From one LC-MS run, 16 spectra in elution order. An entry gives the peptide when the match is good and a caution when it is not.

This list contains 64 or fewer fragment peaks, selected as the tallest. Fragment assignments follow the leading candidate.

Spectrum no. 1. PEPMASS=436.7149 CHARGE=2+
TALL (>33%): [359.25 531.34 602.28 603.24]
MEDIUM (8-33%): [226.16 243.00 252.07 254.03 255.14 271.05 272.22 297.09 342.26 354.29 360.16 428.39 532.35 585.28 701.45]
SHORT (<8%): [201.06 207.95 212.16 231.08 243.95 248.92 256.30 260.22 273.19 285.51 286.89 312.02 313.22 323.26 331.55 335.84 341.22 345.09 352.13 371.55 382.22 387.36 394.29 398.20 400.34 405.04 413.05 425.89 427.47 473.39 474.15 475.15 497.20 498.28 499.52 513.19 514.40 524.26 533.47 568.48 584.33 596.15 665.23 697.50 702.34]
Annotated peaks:
272.22  y2 +PR
359.25  y3 +S
531.34  y5 +GD
602.28  y6 +A
701.45  y7 +V
271.05  b3 +GNV
342.26  b4 +A
255.14  y2-NH3
341.22  y3-H2O
585.28  y6-NH3
382.22  b5-NH3
497.20  b6-NH3
360.16  y3 isotope
532.35  y5 isotope
603.24  y6 isotope
702.34  y7 isotope
Best candidate: GNVAGDSPR (confident, 99%)
Mass error: +0.5 ppm | Measured neutral mass: 871.415 Da | Residues whose order the peaks leave open: G1-N2, G5-D6, P8-R9

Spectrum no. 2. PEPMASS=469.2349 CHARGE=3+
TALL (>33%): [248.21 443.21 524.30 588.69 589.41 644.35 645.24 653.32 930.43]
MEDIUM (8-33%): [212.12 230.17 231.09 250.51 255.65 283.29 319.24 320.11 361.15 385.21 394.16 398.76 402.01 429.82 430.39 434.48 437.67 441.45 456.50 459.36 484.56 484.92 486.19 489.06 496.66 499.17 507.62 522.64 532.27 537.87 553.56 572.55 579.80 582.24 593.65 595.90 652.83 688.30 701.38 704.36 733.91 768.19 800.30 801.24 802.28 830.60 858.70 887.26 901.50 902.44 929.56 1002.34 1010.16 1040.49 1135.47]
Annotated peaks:
248.21  y2 +TK
319.24  y3 +A
532.27  y6 +AAA
524.30  y10^2+
588.69  y11^2+ +E
653.32  y12^2+ +Q
230.17  b2 +TQ
437.67  b7^2+
212.12  b2-H2O
443.21  b4-NH3 or y5-H2O
579.80  b11^2+ or y11-H2O^2+
Best candidate: TQETREEAAAATK (confident, 99%)
Mass error: -1.1 ppm | Measured neutral mass: 1404.683 Da | Residues whose order the peaks leave open: T4-E7, T12-K13

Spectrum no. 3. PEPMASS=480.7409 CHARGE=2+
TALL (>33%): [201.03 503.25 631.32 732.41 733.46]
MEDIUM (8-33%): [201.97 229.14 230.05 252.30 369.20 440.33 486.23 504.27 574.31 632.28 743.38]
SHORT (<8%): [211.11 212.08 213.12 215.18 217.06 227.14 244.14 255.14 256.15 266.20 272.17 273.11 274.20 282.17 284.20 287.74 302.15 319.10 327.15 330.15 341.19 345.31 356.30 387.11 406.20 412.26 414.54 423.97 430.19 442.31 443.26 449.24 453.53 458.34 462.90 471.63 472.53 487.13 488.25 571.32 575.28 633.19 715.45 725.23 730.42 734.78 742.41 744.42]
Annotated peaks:
319.10  y3 +SGR
406.20  y4 +S
503.25  y5 +P
252.30  y5^2+
574.31  y6 +A
631.32  y7 +G
732.41  y8 +T
229.14  b2 +DL
330.15  b3 +T
387.11  b4 +G
486.23  y5-NH3
211.11  b2-H2O
369.20  b4-H2O
440.33  b5-H2O
201.03  a2
504.27  y5 isotope
575.28  y6 isotope
632.28  y7 isotope
733.46  y8 isotope
Best candidate: DLTGAPSSGR (confident, 99%)
Mass error: +0.0 ppm | Measured neutral mass: 959.467 Da | Residues whose order the peaks leave open: D1-L2, S8-R10

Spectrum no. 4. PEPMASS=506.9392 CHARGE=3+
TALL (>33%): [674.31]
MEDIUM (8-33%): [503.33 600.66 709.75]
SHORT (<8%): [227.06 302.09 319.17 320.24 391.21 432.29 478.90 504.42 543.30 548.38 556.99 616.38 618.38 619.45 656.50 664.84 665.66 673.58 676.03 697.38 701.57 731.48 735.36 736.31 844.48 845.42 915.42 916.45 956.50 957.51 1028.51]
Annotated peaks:
319.17  y3 +GSR
503.33  y5 +AI
618.38  y6 +D
731.48  y7 +I
956.50  y9 +PQ
478.90  y9^2+
556.99  y10^2+ +R
674.31  y12^2+ +FS
709.75  y13^2+ +A
600.66  y11^2+ or b11^2+
504.42  y5 isotope
619.45  y6 isotope
957.51  y9 isotope
Best candidate: TAFSRPQIDAIGSR (confident, 99%)
Mass error: +0.5 ppm | Measured neutral mass: 1517.796 Da | Residues whose order the peaks leave open: F3-S4, P6-Q7, A10-I11, G12-R14

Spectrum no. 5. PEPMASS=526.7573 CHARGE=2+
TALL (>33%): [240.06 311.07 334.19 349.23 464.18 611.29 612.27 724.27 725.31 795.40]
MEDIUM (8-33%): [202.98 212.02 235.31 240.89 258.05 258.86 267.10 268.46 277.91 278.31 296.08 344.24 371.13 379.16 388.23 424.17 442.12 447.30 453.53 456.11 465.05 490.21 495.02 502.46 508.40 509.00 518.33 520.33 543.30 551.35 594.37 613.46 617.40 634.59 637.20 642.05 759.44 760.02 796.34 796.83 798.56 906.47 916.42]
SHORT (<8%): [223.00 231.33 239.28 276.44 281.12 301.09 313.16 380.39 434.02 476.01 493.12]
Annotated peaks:
349.23  y3 +AMK
464.18  y4 +D
611.29  y5 +F
724.27  y6 +L
795.40  y7 +A
258.05  b2 +EQ
240.06  b2-H2O
311.07  b3-H2O
424.17  b4-H2O
301.09  a3
906.47  b8 or y8-NH3
465.05  y4 isotope
725.31  y6 isotope
796.34  y7 isotope
Best candidate: EQALFDAMK (confident, 99%)
Mass error: -0.7 ppm | Measured neutral mass: 1051.500 Da | Residues whose order the peaks leave open: E1-Q2, A7-K9

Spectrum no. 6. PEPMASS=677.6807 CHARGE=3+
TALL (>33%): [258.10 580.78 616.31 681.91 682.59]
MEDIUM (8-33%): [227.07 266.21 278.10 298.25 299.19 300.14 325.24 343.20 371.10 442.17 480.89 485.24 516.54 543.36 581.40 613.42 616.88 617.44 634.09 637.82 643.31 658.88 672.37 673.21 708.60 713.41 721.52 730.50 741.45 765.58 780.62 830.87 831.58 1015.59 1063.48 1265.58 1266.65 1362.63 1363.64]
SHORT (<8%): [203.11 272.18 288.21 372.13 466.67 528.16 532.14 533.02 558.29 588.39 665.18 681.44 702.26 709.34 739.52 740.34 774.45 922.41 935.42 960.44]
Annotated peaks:
203.11  y2 +AL
1265.58  y12
1362.63  y13 +P
681.91  y13^2+
774.45  y15^2+ +AN
830.87  y16^2+ +I
258.10  b3 +ADA
371.10  b4 +I
634.09  b19^3+
343.20  a4
765.58  b15^2+ or y15-H2O^2+
372.13  b4 isotope
1266.65  y12 isotope
1363.64  y13 isotope
Best candidate: ADAIIANPPAYGHTHVAEAL (likely, 75%)
Measured neutral mass: 2030.020 Da

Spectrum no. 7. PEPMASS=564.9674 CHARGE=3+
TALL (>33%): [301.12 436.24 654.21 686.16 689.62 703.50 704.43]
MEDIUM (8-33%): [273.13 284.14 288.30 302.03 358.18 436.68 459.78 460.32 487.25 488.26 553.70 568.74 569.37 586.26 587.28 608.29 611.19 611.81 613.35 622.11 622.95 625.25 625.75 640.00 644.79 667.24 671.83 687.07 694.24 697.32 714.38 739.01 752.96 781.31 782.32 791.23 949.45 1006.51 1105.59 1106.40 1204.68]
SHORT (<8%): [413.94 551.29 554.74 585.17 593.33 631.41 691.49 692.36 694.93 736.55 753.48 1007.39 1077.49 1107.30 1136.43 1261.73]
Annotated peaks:
288.30  y3 +VGL
611.81  y12^2+
301.12  b2 +YH
358.18  b3 +G
586.26  b5 +LD
714.38  b6 +K
1136.43  b10
568.74  b10^2+
625.75  b11^2+ +I
654.21  b12^2+ +G
436.24  b12^3+
703.50  b13^2+ +V
752.96  b14^2+ +V
781.31  b15^2+ +G
644.79  b12-H2O^2+
273.13  a2
694.24  y7 or b13-H2O^2+
697.32  b6-NH3 or y14^2+
Best candidate: YHGLDKPGMHIGVVGL (confident, 99%)
Mass error: -0.8 ppm | Measured neutral mass: 1691.880 Da | Residues whose order the peaks leave open: Y1-H2, P7-H10

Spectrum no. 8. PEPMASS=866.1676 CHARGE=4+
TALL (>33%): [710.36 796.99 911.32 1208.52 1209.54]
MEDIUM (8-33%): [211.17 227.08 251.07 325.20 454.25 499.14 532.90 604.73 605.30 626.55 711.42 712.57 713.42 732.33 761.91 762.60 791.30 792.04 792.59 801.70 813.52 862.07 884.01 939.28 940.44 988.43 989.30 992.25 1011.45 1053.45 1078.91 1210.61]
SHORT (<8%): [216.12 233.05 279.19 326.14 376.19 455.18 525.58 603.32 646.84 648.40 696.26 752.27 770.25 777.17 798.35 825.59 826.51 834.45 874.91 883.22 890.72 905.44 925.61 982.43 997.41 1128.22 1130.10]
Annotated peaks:
227.08  y2 +AH
710.36  y7
1208.52  y12
604.73  y12^2+
792.04  y15^2+ +FQV
791.30  y22^3+
279.19  b2 +YD
376.19  b3 +P
603.32  b5 +IN
732.33  b6 +E
798.35  b13^2+
251.07  a2
711.42  y7 isotope
1209.54  y12 isotope
Best candidate: YDPINEPFDPNRHNAVFQVPDASKPEGTVAH (confident, 99%)
Mass error: -0.7 ppm | Measured neutral mass: 3460.641 Da | Residues whose order the peaks leave open: Y1-D2, I4-N5, P7-D9, P10-H13, N14-V16, F17-V19, P20-K24, P25-V29, A30-H31

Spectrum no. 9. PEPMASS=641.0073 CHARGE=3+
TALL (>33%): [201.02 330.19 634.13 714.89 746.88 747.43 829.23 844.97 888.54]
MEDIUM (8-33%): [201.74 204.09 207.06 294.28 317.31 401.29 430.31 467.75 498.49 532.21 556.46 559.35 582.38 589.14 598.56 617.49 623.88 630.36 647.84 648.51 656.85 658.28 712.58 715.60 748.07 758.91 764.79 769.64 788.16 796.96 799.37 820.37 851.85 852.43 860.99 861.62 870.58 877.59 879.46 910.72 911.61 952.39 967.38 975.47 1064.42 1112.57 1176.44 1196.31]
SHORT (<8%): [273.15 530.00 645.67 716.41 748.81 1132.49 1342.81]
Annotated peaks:
204.09  y2 +GK
317.31  y3 +L
430.31  y4 +L
559.35  y5 +E
658.28  y6 +V
911.61  y9 +GPV
530.00  y10^2+ +M(ox)
598.56  y11^2+ +H
634.13  y12^2+ +A
860.99  y16^2+
910.72  y17^2+ +V
201.02  b2 +TV
330.19  b3 +E
401.29  a4
Best candidate: TVEVPEAHM(ox)GPVVELLGK (confident, 99%)
Mass error: -1.3 ppm | Measured neutral mass: 1920.000 Da | Residues whose order the peaks leave open: V4-E6, G10-V12, G17-K18

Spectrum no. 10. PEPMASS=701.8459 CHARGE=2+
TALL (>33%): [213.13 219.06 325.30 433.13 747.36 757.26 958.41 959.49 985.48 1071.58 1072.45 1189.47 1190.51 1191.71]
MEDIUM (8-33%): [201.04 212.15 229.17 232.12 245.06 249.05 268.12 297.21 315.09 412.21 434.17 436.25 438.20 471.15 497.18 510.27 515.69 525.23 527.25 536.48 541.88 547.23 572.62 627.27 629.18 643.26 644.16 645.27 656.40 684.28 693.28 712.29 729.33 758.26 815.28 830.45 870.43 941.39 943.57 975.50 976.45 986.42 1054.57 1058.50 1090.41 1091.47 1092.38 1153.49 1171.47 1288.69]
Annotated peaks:
219.06  y2 +AE
656.40  y6
315.09  b3 +ISN
412.21  b4 +P
747.36  b7 +YGD
958.41  b9 +PN
1071.58  b10 +I
297.21  b3-H2O
729.33  b7-H2O
941.39  b9-NH3
1054.57  b10-NH3
547.23  a5
201.04  b2 or y2-H2O
1072.45  b10 isotope
Best candidate: ISNPYGDPNILAE (confident, 99%)
Mass error: -0.3 ppm | Protein: Small ribosomal subunit protein uS3c (rps3, P56798) | Residues: 117-129 | Organism: Arabidopsis thaliana | Measured neutral mass: 1401.677 Da | Residues whose order the peaks leave open: I1-N3, Y5-D7, P8-N9, A12-E13

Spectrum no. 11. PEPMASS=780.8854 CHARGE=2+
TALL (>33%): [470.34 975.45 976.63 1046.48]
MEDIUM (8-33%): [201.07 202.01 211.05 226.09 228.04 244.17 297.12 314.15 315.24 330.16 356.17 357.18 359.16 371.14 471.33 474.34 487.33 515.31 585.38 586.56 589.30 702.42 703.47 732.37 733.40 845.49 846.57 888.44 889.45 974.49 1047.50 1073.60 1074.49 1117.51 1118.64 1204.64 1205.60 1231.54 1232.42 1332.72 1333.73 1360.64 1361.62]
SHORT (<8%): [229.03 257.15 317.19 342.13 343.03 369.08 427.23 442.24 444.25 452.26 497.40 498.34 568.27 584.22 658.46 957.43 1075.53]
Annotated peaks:
359.16  y3 +ALR
474.34  y4 +D
589.30  y5 +D
702.42  y6 +I
888.44  y7 +W
975.45  y8 +S
1046.48  y9 +A
1117.51  y10 +A
1231.54  y11 +N
1360.64  y12 +E
201.07  b2 +TV
330.16  b3 +E
444.25  b4 +N
515.31  b5 +A
342.13  y3-NH3
957.43  y8-H2O
427.23  b4-NH3
497.40  b5-H2O
498.34  b5-NH3
568.27  b6-H2O
703.47  y6 isotope
889.45  y7 isotope
976.63  y8 isotope
1047.50  y9 isotope
1118.64  y10 isotope
1232.42  y11 isotope
1361.62  y12 isotope
Best candidate: TVENAASWIDDALR (confident, 99%)
Mass error: -1.1 ppm | Protein: Alanine-tRNA ligase (At2g45060, Q94AZ5) | Residues: 38-51 | Organism: Arabidopsis thaliana | Measured neutral mass: 1559.756 Da | Residues whose order the peaks leave open: T1-V2, A12-R14

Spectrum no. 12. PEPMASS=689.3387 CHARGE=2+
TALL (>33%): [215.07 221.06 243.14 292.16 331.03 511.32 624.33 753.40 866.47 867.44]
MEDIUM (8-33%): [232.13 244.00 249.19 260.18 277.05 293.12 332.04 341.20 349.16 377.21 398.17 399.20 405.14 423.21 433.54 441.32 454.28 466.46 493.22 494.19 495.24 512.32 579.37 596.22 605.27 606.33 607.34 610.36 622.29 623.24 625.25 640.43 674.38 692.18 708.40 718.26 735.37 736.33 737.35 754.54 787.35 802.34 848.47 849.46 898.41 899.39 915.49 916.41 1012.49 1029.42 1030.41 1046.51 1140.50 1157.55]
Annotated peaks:
221.06  y2 +MA
349.16  y3 +Q
243.14  b2 +IE
624.33  b6
753.40  b7 +E
866.47  b8 +L
1029.42  b9 +Y
1157.55  b10 +Q
494.19  y4-H2O
606.33  b6-H2O
735.37  b7-H2O
848.47  b8-H2O
849.46  b8-NH3
1012.49  b9-NH3
1140.50  b10-NH3
215.07  a2
607.34  y5-H2O or b6-NH3
736.33  b7-NH3 or y6-H2O
754.54  b7 isotope
867.44  b8 isotope
Best candidate: IELGPNELYQMA (confident, 99%)
Mass error: -1.3 ppm | Measured neutral mass: 1376.663 Da | Residues whose order the peaks leave open: I1-E2, L3-N6, M11-A12

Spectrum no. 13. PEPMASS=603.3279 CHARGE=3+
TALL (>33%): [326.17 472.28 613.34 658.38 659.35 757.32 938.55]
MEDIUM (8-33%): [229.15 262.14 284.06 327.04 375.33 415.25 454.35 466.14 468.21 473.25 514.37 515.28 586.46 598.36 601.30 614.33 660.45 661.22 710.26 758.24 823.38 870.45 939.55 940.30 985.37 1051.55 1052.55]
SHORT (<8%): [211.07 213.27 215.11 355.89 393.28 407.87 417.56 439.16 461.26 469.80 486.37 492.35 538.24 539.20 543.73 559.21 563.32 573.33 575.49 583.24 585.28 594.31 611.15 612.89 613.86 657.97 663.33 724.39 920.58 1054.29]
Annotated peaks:
262.14  y2 +DK
375.33  y3 +L
472.28  y4 +P
601.30  y5 +E
658.38  y6 +G
757.32  y7 +V
870.45  y8 +L
985.37  y9 +D
598.36  y11^2+ +PL
215.11  b2 +VN(deam)
514.37  b5 +GIE
613.34  b6 +V
710.26  b7 +P
823.38  b8 +L
938.55  b9 +D
469.80  b9^2+
1051.55  b10 +L
454.35  y4-H2O
583.24  y5-H2O
473.25  y4 isotope
758.24  y7 isotope
939.55  b9 isotope
Best candidate: VN(deam)GIEVPLDLVGEPLDK (probable, 95%)
Mass error: +0.2 ppm | Measured neutral mass: 1806.962 Da | Residues whose order the peaks leave open: V1-N2, G3-E5, D16-K17

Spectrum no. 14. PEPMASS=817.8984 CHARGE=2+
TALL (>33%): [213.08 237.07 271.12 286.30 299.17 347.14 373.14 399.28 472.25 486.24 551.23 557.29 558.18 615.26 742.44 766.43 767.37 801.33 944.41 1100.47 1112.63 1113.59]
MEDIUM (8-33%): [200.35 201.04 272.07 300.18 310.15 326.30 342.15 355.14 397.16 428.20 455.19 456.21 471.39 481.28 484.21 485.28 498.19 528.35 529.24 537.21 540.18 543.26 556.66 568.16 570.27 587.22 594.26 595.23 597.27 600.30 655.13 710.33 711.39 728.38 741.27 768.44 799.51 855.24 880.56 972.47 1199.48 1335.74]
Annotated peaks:
237.07  y2 +AF
399.28  b4
486.24  b5 +S
615.26  b6 +E
728.38  b7 +L
972.47  b9 +DE
1100.47  b10 +Q
1199.48  b11 +V
347.14  y3-H2O
597.27  b6-H2O
710.33  b7-H2O
587.22  a6
Best candidate: GVELSELDEQVAQAF (confident, 99%)
Mass error: -0.8 ppm | Protein: Small ribosomal subunit protein eS7z (RPS7A, Q9C514) | Residues: 13-27 | Organism: Arabidopsis thaliana | Measured neutral mass: 1633.782 Da | Residues whose order the peaks leave open: G1-L4, D8-E9, A12-Q13, A14-F15

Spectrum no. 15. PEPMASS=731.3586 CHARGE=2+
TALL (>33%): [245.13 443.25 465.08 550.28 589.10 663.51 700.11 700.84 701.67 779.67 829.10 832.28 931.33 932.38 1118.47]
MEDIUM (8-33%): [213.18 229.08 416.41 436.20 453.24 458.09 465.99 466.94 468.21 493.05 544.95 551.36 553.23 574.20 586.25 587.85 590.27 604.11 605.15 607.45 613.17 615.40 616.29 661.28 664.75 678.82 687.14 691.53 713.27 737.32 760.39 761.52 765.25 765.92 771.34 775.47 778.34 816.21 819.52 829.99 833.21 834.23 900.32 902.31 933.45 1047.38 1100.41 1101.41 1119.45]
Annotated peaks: -
Best candidate: no peptide assigned
Measured neutral mass: 1460.703 Da

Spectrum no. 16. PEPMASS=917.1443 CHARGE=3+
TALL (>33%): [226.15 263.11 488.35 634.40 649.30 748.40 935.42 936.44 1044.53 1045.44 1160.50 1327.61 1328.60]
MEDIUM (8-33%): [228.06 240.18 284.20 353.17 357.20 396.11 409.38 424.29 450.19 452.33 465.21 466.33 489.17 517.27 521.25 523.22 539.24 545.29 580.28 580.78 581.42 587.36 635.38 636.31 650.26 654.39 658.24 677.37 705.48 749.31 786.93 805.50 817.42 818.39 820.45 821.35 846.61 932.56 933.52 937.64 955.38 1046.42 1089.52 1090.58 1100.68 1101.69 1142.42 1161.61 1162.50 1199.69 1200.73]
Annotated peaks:
263.11  y2 +ML
488.35  y5 +PGA
1044.53  y11
284.20  b3 +ALV
452.33  b5 +PA
523.22  b6 +A
580.28  b7 +G
677.37  b8 +P
748.40  b9 +A
932.56  b11 +PS
1100.68  b13 +PA
1199.69  b14 +V
1327.61  b15 +Q
955.38  y10-H2O
424.29  a5
817.42  a10
489.17  y5 isotope
749.31  b9 isotope
1200.73  b14 isotope
1328.60  b15 isotope
Best candidate: ALVPAAGPAPSPAVQPPSPAALADDPGAML (probable, 90%)
Mass error: -1.7 ppm | Measured neutral mass: 2748.411 Da | Residues whose order the peaks leave open: A1-V3, P4-A5, P10-S11, P12-A13, P16-P19, A20-D25, P26-A28, M29-L30

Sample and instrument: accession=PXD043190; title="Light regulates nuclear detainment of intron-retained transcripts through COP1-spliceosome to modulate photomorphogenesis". Organism: Arabidopsis thaliana. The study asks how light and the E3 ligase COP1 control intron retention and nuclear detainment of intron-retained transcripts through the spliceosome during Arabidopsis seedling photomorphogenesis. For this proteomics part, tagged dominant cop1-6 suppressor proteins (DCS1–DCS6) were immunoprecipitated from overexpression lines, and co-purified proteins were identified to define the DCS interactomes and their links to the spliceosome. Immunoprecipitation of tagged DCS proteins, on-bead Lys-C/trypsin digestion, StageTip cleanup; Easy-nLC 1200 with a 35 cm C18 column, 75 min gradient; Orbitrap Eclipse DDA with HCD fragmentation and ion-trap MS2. Conditions of this sample: genotype: DCS6 overexpression (YFP tag); treatment: immunoprecipitation bait DCS6 (YFP tag). Digest: trypsin. Which fragmentation method? HCD. Fragments were measured at unit resolution, so match them within 0.5 m/z.